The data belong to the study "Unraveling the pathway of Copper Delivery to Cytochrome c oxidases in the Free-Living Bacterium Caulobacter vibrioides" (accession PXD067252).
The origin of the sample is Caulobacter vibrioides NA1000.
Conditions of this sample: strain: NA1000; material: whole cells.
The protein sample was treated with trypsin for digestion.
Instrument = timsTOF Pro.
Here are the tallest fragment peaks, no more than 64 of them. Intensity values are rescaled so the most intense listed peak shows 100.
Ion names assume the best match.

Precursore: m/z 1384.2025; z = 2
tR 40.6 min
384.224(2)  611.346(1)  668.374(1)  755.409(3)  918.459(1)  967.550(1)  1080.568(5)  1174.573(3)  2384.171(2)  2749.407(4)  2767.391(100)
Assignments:
2767.391	p
1080.568	b11
755.409	b8
1174.573	y11
2384.171	y23
384.224	b4
668.374	b7
918.459	y8
611.346	b6
Top hit: VNAVVQGSPLDPATMIGAQASEEQLNK 0.90
PTMs: none; Chemical formula: C117H195N33O42S; Theoretical neutral mass: 2766.3858 Da; Mass error: +1.7 ppm; Intensity explained: 96%; Backbone bonds with an ion: 7 of 26; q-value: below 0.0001; Protein: Aldehyde dehydrogenase (CCNA_03695, A0A0H3CCV8); Location: 325-351; Taxon: Caulobacter vibrioides